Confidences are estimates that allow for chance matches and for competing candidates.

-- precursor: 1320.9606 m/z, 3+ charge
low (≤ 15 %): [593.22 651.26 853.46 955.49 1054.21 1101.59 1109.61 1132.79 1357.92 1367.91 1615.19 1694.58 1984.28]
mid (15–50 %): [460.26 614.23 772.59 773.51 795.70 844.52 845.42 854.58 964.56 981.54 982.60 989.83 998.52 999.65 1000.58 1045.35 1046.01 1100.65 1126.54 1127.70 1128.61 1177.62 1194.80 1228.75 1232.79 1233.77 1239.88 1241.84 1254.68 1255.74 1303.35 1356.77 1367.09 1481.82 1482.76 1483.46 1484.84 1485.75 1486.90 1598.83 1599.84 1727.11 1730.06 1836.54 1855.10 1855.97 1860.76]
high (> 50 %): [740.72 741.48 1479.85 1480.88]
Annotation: 998.52 (y8), 1126.54 (y9), 1254.68 (y10), 1479.85 (y12), 740.72 (y12(2+)), 1054.21 (y17(2+)), 1303.35 (y21(2+)), 1367.09 (y22(2+)), 460.26 (b4), 844.52 (b7), 1100.65 (b9), 1228.75 (b10), 1356.77 (b11), 1484.84 (b12), 1598.83 (b13), 1855.10 (b15), 1177.62 (b19(2+)), 1241.84 (b20(2+)), 853.46 (y7-NH3), 955.49 (b8-NH3), 1232.79 (b20-H2O(2+)), 981.54 (y8-NH3 or y16-NH3(2+)), 1109.61 (y9-NH3 or y18-NH3(2+)), 845.42 (b7 isotope), 1101.59 (b9 isotope), 1357.92 (b11 isotope), 1485.75 (b12 isotope), 1599.84 (b13 isotope), 1855.97 (b15 isotope)
Possible identities:
- FQALQQQQQQQQNQQQQN[Deamidated]QQPQQQQQQQQNPK - 0.25
- FQALQQQQQQQQNQQQQNQ[Deamidated]QPQQQQQQQQNPK - 0.15
- FQALQQQQQQQQNQQQQ[Deamidated]NQQPQQQQQQQQNPK - 0.10
- FQALQQQQQQQQNQQQ[Deamidated]QNQQPQQQQQQQQNPK - 0.10
- other - 0.40
Too few site-determining ions to place the modification firmly.

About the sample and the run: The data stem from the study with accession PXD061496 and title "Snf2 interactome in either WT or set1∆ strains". Sample species: Saccharomyces cerevisiae. Protein cleavage by trypsin. The mass spectrometer used for acquisition was Orbitrap Fusion. MS2 resolution: low (0.5 m/z tolerance).